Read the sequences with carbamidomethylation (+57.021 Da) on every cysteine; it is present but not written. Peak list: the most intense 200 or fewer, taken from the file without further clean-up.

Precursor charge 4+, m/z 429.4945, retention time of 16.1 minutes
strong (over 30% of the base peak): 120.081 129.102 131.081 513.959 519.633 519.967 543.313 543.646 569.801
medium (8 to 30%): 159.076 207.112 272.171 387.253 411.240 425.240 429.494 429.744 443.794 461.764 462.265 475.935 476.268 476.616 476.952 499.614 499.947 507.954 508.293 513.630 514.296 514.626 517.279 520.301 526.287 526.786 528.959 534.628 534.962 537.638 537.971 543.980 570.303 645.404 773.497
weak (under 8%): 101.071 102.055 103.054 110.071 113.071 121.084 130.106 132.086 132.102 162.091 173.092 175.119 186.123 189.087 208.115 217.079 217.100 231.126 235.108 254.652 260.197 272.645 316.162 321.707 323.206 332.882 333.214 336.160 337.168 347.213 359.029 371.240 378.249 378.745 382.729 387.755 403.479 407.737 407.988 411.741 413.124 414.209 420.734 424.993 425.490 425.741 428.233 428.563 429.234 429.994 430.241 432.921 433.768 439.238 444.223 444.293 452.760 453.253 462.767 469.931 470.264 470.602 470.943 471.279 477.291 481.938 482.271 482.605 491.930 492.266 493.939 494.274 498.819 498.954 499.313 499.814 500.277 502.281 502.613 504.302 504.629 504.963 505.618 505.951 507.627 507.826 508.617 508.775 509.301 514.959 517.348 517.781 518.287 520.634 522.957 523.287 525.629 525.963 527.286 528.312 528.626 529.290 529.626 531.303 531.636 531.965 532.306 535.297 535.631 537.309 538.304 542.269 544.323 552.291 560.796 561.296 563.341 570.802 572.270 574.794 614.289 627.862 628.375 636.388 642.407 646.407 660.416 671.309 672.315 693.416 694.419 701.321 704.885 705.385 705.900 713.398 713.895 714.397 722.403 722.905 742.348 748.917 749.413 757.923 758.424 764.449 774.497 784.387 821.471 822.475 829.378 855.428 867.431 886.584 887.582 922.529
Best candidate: SAERQEQIKQRTKL, probability 99%
PTMs: none
Formula: C71H127N25O24
Share of listed intensity explained: 45%
Cleavages seen: 11 of 13
Protein match: Structural maintenance of chromosomes protein 3 (SMC3, Q9UQE7)
Location: 292-305
Neutral mass: 1713.949 Da
Marked peaks:
imm Q	101.071
imm E	102.055
a2	131.081
a2 13C	132.086
y1	132.102
b2	159.076
y2	260.197
y5 2+	323.206
y6-H2O 2+	378.249
y6 2+	387.253
y6 2+ 13C	387.755
y13 4+	407.737
y13 4+ 13C	407.988
internal ERQ	414.209
parent-H2O 4+	424.993
parent-NH3 4+	425.240
parent-NH3 4+ 13C	425.490
parent-NH3 4+ 13C2	425.741
parent 4+	429.494
parent 4+ 13C	429.744
parent 4+ 13C2	429.994
parent 4+ 13C3	430.241
y7 2+	443.794
b4	444.223
y7 2+ 13C	444.293
y11 3+	476.616
y11 3+ 13C	476.952
y11 3+ 13C2	477.291
y8-H2O 2+	498.819
y8-NH3 2+	499.313
y8-NH3 2+ 13C	499.814
y8 2+	507.826
y4	517.348
y12 3+	519.633
y12 3+ 13C	519.967
y12 3+ 13C2	520.301
y12 3+ 13C3	520.634
b13 3+	528.626
b13 3+ 13C	528.959
b13 3+ 13C2	529.290
b13 3+ 13C3	529.626
internal RQEQ	542.269
y13 3+	543.313
y13 3+ 13C	543.646
y13 3+ 13C2	543.980
y9-H2O 2+	563.341
y10-NH3 2+	627.862
y5-NH3	628.375
y5	645.404
y5 13C	646.407
b6	701.321
y6	773.497
y6 13C	774.497
b7	829.378
y7	886.584
y7 13C	887.582

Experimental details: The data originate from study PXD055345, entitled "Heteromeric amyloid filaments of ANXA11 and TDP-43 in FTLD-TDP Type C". The analysed material came from Homo sapiens. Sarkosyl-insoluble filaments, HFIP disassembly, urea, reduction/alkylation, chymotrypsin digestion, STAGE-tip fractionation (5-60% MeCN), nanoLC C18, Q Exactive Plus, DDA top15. Cleavage enzyme: chymotrypsin. The spectra come from Q Exactive Plus, and fragmentation was by HCD.